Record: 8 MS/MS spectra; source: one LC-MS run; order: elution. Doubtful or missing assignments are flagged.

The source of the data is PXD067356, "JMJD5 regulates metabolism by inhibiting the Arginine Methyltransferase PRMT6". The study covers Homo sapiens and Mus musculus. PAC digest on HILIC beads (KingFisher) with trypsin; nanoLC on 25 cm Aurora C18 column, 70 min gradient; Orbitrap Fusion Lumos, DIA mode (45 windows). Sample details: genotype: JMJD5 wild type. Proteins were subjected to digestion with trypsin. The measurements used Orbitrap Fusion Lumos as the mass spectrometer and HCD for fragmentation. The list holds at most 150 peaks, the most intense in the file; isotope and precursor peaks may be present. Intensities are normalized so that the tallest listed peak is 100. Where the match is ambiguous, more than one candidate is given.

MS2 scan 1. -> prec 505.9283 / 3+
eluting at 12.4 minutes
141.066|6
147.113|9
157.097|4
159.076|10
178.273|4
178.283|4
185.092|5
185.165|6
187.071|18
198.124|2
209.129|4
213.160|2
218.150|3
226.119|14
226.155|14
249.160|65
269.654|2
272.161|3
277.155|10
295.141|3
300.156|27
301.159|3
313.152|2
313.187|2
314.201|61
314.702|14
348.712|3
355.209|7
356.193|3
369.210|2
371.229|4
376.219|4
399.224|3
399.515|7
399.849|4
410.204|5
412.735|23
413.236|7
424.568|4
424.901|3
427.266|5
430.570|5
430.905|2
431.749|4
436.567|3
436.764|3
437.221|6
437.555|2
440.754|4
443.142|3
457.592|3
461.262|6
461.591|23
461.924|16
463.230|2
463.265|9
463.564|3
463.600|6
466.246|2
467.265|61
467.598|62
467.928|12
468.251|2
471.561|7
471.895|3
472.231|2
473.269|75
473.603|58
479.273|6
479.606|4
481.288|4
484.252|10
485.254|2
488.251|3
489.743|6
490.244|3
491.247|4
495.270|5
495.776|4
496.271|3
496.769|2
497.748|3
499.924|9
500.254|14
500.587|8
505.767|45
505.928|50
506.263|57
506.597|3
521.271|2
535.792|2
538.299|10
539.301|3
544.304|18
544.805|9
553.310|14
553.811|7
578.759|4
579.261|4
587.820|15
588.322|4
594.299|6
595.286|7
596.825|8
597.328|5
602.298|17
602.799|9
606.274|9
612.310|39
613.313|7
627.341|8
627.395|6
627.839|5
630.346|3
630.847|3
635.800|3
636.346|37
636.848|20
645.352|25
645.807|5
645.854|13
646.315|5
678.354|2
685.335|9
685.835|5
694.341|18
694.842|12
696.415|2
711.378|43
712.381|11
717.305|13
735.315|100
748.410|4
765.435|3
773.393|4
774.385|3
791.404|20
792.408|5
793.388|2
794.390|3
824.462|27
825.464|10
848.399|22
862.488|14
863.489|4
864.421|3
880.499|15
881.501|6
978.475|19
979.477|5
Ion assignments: 147.113 [y1], 627.395 [y5], 314.201 [y5²⁺], 794.390 [y6], 978.475 [y8], 489.743 [y8²⁺], 602.298 [y10²⁺], 694.341 [y12²⁺], 463.230 [y12³⁺], 226.155 [b2], 313.187 [b3], 157.097 [b3²⁺], 538.299 [b5], 269.654 [b5²⁺], 635.800 [b11²⁺], 685.335 [b12²⁺], 696.415 [y6-H3PO4], 348.712 [y6-H3PO4²⁺], 880.499 [y8-H3PO4], 440.754 [y8-H3PO4²⁺], 553.310 [y10-H3PO4²⁺], 596.825 [y11-H3PO4²⁺], 645.352 [y12-H3PO4²⁺], 209.129 [b2-NH3], 521.271 [b5-NH3], 791.404 [b8-H3PO4], 636.346 [b12-H3PO4²⁺], 473.269 [p-H3PO4³⁺], 499.924 [p-H2O³⁺], 500.254 [p-NH3³⁺], 505.928 [p³⁺], 295.141 [internal-SPQ-H2O], 313.152 [internal-SPQ], 410.204 [internal-PSPQ], 481.288 [internal-PRQV], 314.702 [y5²⁺ isotope], 463.564 [y12³⁺ isotope], 473.603 [p-H3PO4³⁺ isotope], 490.244 [y8²⁺ isotope], 500.587 [p-NH3³⁺ isotope], 506.263 [p³⁺ isotope], 506.597 [p³⁺ 2nd isotope], 539.301 [b5 isotope], 553.811 [y10-H3PO4²⁺ isotope], 597.328 [y11-H3PO4²⁺ isotope], 602.799 [y10²⁺ isotope], 636.848 [b12-H3PO4²⁺ isotope], 645.854 [y12-H3PO4²⁺ isotope], 685.835 [b12²⁺ isotope], 694.842 [y12²⁺ isotope], 792.408 [b8-H3PO4 isotope], 881.501 [y8-H3PO4 isotope], 979.477 [y8 isotope]
Match: KPSPQPSS[Phospho]PRQVK
Est. probability: 0.99
Modified residues: phosphorylation on S8
Mass error: +1.6 ppm
Source protein: Cyclin-K (CCNK, O75909)
Precursor neutral mass: 1514.763 Da

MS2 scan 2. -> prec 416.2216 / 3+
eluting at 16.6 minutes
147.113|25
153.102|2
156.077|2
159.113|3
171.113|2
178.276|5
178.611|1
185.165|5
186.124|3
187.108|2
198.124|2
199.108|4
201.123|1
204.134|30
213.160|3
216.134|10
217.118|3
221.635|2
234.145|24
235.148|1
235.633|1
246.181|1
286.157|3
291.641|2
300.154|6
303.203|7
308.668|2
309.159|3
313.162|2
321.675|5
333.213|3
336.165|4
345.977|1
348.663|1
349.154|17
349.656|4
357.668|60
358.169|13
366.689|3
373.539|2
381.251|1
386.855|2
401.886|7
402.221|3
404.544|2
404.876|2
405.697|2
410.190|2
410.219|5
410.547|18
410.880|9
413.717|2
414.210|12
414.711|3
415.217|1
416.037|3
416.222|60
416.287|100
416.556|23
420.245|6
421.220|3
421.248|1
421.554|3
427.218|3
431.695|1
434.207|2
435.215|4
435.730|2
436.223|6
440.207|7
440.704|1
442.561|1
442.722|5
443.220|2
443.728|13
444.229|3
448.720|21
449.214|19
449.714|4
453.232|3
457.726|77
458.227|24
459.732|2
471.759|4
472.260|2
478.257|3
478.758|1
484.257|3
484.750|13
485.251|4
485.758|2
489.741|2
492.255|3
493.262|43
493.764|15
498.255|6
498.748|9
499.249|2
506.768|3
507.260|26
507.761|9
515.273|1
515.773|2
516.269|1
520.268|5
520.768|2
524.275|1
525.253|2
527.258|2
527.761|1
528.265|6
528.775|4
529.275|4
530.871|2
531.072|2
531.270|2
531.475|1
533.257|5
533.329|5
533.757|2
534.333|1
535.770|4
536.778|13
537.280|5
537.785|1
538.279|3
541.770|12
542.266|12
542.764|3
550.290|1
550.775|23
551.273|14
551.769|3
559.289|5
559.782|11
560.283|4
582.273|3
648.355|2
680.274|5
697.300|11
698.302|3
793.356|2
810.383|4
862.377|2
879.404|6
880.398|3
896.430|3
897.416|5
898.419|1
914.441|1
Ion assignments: 147.113 [y1], 234.145 [y2], 333.213 [y3], 420.245 [y4], 533.329 [y5], 648.355 [y6], 524.275 [y9²⁺], 235.633 [b3²⁺], 300.154 [b4²⁺], 357.668 [b5²⁺], 414.210 [b6²⁺], 914.441 [b7], 457.726 [b7²⁺], 507.260 [b8²⁺], 550.775 [b9²⁺], 216.134 [y2-H2O], 217.118 [y2-NH3], 515.273 [y9-H2O²⁺], 453.232 [b3-NH3], 582.273 [b4-NH3], 291.641 [b4-NH3²⁺], 697.300 [b5-NH3], 348.663 [b5-H2O²⁺], 349.154 [b5-NH3²⁺], 810.383 [b6-NH3], 405.697 [b6-NH3²⁺], 896.430 [b7-H2O], 897.416 [b7-NH3], 448.720 [b7-H2O²⁺], 449.214 [b7-NH3²⁺], 498.255 [b8-H2O²⁺], 498.748 [b8-NH3²⁺], 541.770 [b9-H2O²⁺], 542.266 [b9-NH3²⁺], 410.219 [p-H2O³⁺], 410.547 [p-NH3³⁺], 416.222 [p³⁺], 159.113 [internal-SV-CO], 187.108 [internal-SV], 201.123 [internal-IS], 415.217 [internal-DISV], 235.148 [y2 isotope], 349.656 [b5-NH3²⁺ isotope], 358.169 [b5²⁺ isotope], 410.880 [p-NH3³⁺ isotope], 414.711 [b6²⁺ isotope], 416.556 [p³⁺ isotope], 421.248 [y4 isotope], 449.714 [b7-NH3²⁺ isotope], 458.227 [b7²⁺ isotope], 499.249 [b8-NH3²⁺ isotope], 507.761 [b8²⁺ isotope], 534.333 [y5 isotope], 542.764 [b9-NH3²⁺ isotope], 551.273 [b9²⁺ isotope], 698.302 [b5-NH3 isotope], 898.419 [b7-NH3 isotope]
Match: [Carbamyl]-RRNEDISVSK
Est. probability: 0.65
Precursor neutral mass: 1245.643 Da

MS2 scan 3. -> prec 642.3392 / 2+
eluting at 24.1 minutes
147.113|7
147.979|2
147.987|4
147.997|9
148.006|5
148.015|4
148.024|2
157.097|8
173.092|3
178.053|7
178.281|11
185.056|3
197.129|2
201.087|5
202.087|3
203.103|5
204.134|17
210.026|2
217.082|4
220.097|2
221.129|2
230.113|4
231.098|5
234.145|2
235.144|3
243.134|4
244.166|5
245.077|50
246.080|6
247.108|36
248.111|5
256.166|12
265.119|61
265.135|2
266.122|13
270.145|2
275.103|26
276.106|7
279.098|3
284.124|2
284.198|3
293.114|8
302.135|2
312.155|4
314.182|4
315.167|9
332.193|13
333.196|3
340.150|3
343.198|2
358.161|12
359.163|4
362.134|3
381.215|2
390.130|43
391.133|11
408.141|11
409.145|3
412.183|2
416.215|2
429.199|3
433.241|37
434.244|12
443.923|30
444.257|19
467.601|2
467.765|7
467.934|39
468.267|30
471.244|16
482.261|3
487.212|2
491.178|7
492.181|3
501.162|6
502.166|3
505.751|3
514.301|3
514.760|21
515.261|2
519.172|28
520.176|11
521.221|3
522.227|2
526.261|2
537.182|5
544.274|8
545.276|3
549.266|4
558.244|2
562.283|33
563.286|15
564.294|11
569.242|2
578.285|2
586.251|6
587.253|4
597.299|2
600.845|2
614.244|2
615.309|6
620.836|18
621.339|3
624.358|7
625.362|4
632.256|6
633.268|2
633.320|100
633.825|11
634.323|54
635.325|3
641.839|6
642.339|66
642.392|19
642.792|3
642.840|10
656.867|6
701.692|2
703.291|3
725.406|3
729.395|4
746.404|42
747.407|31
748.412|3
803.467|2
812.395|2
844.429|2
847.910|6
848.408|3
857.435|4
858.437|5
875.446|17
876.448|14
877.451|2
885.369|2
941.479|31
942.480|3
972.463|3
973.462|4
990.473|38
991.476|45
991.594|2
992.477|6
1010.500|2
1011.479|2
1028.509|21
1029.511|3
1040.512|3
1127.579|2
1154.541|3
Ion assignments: 147.113 [y1], 244.166 [y2], 844.429 [y7], 941.479 [y8], 471.244 [y8²⁺], 1028.509 [y9], 514.760 [y9²⁺], 1127.579 [y10], 157.097 [b1], 256.166 [b2], 343.198 [b3], 1040.512 [b9], 1010.500 [y9-H2O], 1011.479 [y9-NH3], 505.751 [y9-H2O²⁺], 642.339 [p²⁺], 515.261 [y9²⁺ isotope], 642.840 [p²⁺ isotope], 942.480 [y8 isotope], 1029.511 [y9 isotope]
Match: [Carbamyl]-LVSPSDQRNPK
Est. probability: 0.35
Precursor neutral mass: 1282.664 Da

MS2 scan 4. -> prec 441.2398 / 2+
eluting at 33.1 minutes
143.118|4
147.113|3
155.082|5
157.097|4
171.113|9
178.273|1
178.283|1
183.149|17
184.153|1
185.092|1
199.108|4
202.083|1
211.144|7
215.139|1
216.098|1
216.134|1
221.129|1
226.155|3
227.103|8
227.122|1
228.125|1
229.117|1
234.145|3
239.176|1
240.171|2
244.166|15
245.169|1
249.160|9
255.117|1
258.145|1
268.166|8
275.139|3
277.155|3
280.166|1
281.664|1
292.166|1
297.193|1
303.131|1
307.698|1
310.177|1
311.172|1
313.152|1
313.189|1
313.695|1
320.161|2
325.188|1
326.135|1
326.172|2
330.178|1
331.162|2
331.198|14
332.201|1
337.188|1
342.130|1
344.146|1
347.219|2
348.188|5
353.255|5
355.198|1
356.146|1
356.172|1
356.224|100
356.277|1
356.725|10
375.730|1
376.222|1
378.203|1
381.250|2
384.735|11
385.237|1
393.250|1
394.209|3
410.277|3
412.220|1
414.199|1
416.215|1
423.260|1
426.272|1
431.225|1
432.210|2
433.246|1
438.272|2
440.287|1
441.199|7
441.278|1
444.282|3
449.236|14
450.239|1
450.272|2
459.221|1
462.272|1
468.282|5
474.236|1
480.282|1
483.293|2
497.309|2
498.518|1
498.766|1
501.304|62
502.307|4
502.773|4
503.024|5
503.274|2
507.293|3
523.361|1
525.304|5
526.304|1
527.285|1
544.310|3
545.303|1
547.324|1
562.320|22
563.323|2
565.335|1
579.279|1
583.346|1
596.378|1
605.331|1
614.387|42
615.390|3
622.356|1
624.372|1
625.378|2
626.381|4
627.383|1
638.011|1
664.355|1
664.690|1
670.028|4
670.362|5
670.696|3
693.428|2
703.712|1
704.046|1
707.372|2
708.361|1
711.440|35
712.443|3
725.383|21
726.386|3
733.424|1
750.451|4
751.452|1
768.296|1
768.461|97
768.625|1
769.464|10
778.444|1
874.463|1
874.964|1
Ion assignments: 147.113 [y1], 234.145 [y2], 348.188 [y3], 449.236 [y4], 562.320 [y5], 281.664 [y5²⁺], 725.383 [y6], 157.097 [b1], 320.161 [b2], 433.246 [b3], 216.134 [y2-H2O], 330.178 [y3-H2O], 331.162 [y3-NH3], 431.225 [y4-H2O], 432.210 [y4-NH3], 544.310 [y5-H2O], 707.372 [y6-H2O], 708.361 [y6-NH3], 292.166 [a2], 450.239 [y4 isotope], 563.323 [y5 isotope], 726.386 [y6 isotope]
Match: [Carbamyl]-LYLTNSK
Est. probability: 0.40
Precursor neutral mass: 880.465 Da

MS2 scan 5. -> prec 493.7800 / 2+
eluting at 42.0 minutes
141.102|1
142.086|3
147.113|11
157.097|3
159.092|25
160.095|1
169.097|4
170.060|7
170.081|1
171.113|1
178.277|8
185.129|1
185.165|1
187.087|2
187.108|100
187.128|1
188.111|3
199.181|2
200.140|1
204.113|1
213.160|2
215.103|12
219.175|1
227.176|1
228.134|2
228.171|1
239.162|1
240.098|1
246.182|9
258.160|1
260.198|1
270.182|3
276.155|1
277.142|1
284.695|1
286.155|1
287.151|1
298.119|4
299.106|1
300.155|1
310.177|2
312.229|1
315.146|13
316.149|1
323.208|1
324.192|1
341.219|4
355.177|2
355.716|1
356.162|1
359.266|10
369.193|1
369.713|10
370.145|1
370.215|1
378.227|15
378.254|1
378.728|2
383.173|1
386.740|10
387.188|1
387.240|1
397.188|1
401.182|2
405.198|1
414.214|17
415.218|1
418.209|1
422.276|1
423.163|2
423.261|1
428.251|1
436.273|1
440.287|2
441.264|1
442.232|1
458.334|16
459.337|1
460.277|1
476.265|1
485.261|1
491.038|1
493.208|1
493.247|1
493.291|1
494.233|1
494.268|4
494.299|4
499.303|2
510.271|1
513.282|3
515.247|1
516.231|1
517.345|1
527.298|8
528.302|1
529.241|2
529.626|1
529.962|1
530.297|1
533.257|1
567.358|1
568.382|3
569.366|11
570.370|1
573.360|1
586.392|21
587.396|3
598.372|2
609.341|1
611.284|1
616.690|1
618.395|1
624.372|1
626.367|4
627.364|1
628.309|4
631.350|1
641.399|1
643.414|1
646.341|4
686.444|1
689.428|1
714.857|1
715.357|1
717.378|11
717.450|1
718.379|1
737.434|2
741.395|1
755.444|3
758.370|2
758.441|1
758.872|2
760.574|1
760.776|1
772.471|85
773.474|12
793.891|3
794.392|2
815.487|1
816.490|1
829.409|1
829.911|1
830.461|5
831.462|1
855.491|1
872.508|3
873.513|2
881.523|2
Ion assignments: 147.113 [y1], 276.155 [y2], 405.198 [y3], 533.257 [y4], 646.341 [y5], 717.378 [y6], 830.461 [y7], 157.097 [b1], 270.182 [b2], 341.219 [b3], 387.188 [y3-H2O], 515.247 [y4-H2O], 516.231 [y4-NH3], 323.208 [b3-H2O], 718.379 [y6 isotope], 831.462 [y7 isotope]
Match: [Carbamyl]-LLALQEEK
Est. probability: 0.40
Precursor neutral mass: 985.545 Da

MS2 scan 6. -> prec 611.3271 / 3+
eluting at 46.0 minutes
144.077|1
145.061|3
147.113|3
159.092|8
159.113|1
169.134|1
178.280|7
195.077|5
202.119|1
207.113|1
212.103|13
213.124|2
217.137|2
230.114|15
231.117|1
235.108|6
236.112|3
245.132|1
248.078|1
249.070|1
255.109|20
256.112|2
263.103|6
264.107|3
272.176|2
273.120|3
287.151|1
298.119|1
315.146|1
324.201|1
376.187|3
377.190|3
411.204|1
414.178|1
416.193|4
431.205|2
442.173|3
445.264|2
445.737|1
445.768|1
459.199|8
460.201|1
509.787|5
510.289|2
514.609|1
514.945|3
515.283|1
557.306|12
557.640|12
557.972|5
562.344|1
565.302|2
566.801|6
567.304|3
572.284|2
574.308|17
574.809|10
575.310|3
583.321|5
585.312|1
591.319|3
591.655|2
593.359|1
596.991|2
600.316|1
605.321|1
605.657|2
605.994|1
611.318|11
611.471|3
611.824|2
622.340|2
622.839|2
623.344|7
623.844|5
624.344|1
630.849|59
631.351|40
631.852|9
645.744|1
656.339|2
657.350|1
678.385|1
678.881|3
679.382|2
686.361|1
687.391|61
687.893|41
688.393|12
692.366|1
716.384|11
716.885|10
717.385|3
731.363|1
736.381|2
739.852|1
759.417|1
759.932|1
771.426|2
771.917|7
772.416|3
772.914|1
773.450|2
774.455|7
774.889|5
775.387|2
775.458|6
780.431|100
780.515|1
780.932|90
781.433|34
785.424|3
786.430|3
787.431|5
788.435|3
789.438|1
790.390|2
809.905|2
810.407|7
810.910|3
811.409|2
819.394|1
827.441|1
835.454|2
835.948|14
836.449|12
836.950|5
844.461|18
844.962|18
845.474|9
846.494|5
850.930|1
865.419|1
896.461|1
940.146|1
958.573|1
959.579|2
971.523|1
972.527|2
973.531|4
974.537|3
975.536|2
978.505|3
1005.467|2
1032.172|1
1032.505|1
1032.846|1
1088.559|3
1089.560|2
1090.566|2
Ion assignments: 147.113 [y1], 324.201 [y5²⁺], 445.264 [y7²⁺], 509.787 [y8²⁺], 574.308 [y9²⁺], 630.849 [y10²⁺], 687.391 [y11²⁺], 780.431 [y12²⁺], 844.461 [y13²⁺], 145.061 [b1], 273.120 [b2], 459.199 [b3], 572.284 [b4], 759.417 [y6-NH3], 565.302 [y9-H2O²⁺], 622.340 [y10-NH3²⁺], 678.385 [y11-H2O²⁺], 678.881 [y11-NH3²⁺], 771.426 [y12-H2O²⁺], 771.917 [y12-NH3²⁺], 835.454 [y13-H2O²⁺], 835.948 [y13-NH3²⁺], 255.109 [b2-H2O], 442.173 [b3-NH3], 431.205 [a3], 605.321 [p-H2O³⁺], 605.657 [p-NH3³⁺], 287.151 [internal-QW-CO], 315.146 [internal-QW], 159.092 [immonium W], 256.112 [b2-H2O isotope], 445.768 [y7²⁺ isotope], 460.201 [b3 isotope], 510.289 [y8²⁺ isotope], 574.809 [y9²⁺ isotope], 575.310 [y9²⁺ 2nd isotope], 605.994 [p-NH3³⁺ isotope], 622.839 [y10-NH3²⁺ isotope], 631.351 [y10²⁺ isotope], 631.852 [y10²⁺ 2nd isotope], 679.382 [y11-NH3²⁺ isotope], 687.893 [y11²⁺ isotope], 688.393 [y11²⁺ 2nd isotope], 772.416 [y12-NH3²⁺ isotope], 772.914 [y12-NH3²⁺ 2nd isotope], 780.932 [y12²⁺ isotope], 781.433 [y12²⁺ 2nd isotope], 836.449 [y13-NH3²⁺ isotope], 836.950 [y13-NH3²⁺ 2nd isotope], 844.962 [y13²⁺ isotope]
Match: [Carbamyl]-TQWILEEIESRRTK
Est. probability: 0.90
Modified residues: carbamylation on the N-terminus
Mass error: +0.4 ppm
Source protein: Intron Large complex component GCFC2 (GCFC2, P16383)
Precursor neutral mass: 1830.959 Da

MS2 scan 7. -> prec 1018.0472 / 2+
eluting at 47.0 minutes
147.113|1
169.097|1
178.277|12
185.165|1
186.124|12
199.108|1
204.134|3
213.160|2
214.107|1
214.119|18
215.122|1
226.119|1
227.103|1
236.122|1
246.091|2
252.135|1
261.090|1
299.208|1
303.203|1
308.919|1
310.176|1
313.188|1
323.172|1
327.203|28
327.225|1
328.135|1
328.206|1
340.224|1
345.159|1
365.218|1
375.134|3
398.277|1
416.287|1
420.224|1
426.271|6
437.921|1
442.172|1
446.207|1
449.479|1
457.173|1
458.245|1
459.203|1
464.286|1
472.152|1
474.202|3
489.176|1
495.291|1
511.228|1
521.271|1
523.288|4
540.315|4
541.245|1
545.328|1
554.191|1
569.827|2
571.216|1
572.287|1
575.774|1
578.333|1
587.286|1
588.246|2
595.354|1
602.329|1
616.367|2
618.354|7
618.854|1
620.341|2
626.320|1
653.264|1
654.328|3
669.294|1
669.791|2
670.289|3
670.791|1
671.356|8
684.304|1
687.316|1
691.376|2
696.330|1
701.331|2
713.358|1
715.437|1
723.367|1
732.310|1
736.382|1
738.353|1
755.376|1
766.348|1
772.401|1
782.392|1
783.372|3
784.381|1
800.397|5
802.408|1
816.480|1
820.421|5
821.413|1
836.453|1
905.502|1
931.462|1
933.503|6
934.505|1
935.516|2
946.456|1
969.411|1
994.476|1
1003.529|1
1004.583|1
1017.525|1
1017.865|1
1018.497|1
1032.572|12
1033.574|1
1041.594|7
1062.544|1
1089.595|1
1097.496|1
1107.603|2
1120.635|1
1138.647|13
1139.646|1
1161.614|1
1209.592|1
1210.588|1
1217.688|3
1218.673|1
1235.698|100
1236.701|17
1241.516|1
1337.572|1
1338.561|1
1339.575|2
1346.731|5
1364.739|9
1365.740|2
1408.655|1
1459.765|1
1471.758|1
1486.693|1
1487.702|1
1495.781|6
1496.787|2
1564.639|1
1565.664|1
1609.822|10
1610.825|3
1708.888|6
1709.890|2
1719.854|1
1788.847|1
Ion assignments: 147.113 [y1], 204.134 [y2], 303.203 [y3], 416.287 [y4], 545.328 [y5], 616.367 [y6], 715.437 [y7], 816.480 [y8], 1041.594 [y10], 1138.647 [y11], 569.827 [y11²⁺], 1235.698 [y12], 618.354 [y12²⁺], 1364.739 [y13], 1495.781 [y14], 1609.822 [y15], 1708.888 [y16], 214.119 [b2], 327.203 [b3], 426.271 [b4], 540.315 [b5], 671.356 [b6], 800.397 [b7], 398.277 [y4-H2O], 1120.635 [y11-H2O], 1217.688 [y12-H2O], 1218.673 [y12-NH3], 1346.731 [y13-H2O], 310.176 [b3-NH3], 523.288 [b5-NH3], 654.328 [b6-NH3], 782.392 [b7-H2O], 783.372 [b7-NH3], 186.124 [a2], 299.208 [a3], 772.401 [a7], 185.165 [internal-VI-CO], 199.108 [internal-EP-CO], 213.160 [internal-VI], 226.119 [internal-PQ], 227.103 [internal-EP], 246.091 [internal-NM], 261.090 [internal-ME], 323.172 [internal-PPQ], 345.159 [internal-VNM], 375.134 [internal-NME], 420.224 [internal-PPPQ], 458.245 [internal-IVNM], 474.202 [internal-VNME], 521.271 [internal-PPPQT], 620.341 [internal-PPPQTV], 215.122 [b2 isotope], 328.206 [b3 isotope], 618.854 [y12²⁺ isotope], 784.381 [b7-NH3 isotope], 1139.646 [y11 isotope], 1236.701 [y12 isotope], 1365.740 [y13 isotope], 1496.787 [y14 isotope], 1610.825 [y15 isotope], 1709.890 [y16 isotope]
Match: NVIVNMEPPPQTVAELVGK
Est. probability: 0.99
Modified residues: none
Mass error: -1.0 ppm
Source protein: Tyrosine-protein phosphatase non-receptor type 13 (PTPN13, Q12923)
Precursor neutral mass: 2034.080 Da

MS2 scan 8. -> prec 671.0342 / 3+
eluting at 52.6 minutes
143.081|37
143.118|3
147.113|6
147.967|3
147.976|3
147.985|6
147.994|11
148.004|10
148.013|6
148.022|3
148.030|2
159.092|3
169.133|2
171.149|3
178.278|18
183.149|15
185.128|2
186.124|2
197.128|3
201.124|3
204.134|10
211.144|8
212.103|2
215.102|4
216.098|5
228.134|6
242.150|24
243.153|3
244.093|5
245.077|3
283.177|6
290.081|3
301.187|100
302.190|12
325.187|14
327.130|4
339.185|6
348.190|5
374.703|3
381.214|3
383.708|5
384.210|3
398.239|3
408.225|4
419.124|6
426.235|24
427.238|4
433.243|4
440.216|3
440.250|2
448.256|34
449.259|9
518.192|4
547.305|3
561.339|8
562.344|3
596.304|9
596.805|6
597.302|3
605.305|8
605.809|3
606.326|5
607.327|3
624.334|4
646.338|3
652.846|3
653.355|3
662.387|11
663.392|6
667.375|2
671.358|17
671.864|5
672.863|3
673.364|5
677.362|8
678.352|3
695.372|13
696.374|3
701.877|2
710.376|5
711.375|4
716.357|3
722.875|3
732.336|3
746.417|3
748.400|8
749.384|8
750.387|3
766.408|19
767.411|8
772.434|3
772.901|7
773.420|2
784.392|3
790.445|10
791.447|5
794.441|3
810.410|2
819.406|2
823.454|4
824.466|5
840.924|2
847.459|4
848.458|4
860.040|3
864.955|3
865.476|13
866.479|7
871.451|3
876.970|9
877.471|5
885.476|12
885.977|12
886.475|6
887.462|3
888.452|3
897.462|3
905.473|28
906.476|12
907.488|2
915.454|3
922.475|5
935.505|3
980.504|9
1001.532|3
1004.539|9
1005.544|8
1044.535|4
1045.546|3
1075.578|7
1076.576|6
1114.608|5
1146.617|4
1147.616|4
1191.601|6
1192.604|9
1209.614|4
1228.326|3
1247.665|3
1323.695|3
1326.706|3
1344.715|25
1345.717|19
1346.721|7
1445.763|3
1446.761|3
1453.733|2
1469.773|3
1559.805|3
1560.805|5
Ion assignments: 147.113 [y1], 204.134 [y2], 301.187 [y3], 448.256 [y4], 561.339 [y5], 662.387 [y6], 790.445 [y7], 905.473 [y8], 1004.539 [y9], 1075.578 [y10], 1146.617 [y11], 1247.665 [y12], 624.334 [y12²⁺], 1344.715 [y13], 1445.763 [y14], 1559.805 [y15], 885.476 [y17²⁺], 143.081 [b1], 242.150 [b2], 667.375 [b6], 865.476 [b8], 186.124 [y2-H2O], 283.177 [y3-H2O], 772.434 [y7-H2O], 773.420 [y7-NH3], 887.462 [y8-H2O], 888.452 [y8-NH3], 1326.706 [y13-H2O], 746.417 [b7-H2O], 847.459 [b8-H2O], 848.458 [b8-NH3], 169.133 [internal-VP-CO], 183.149 [internal-PI-CO], 197.128 [internal-VP], 211.144 [internal-PI], 215.102 [internal-VD], 216.098 [internal-NT], 228.134 [internal-IN], 244.093 [internal-DQ], 325.187 [internal-PIN], 426.235 [internal-PINT], 440.250 [internal-PTAAV], 243.153 [b2 isotope], 302.190 [y3 isotope], 427.238 [internal-PINT isotope], 449.259 [y4 isotope], 562.344 [y5 isotope], 663.392 [y6 isotope], 791.447 [y7 isotope], 866.479 [b8 isotope], 885.977 [y17²⁺ isotope], 886.475 [y17²⁺ 2nd isotope], 906.476 [y8 isotope], 1005.544 [y9 isotope], 1076.576 [y10 isotope], 1147.616 [y11 isotope], 1345.717 [y13 isotope], 1346.721 [y13 2nd isotope], 1446.761 [y14 isotope], 1560.805 [y15 isotope]
Match: [Carbamyl]-VVPINTPTAAVDQTLFPGK
Est. probability: 0.90
Modified residues: carbamylation on the N-terminus
Mass error: +1.1 ppm
Source protein: tRNA (34-2'-O)-methyltransferase regulator WDR6 (WDR6, Q9NNW5)
Precursor neutral mass: 2010.081 Da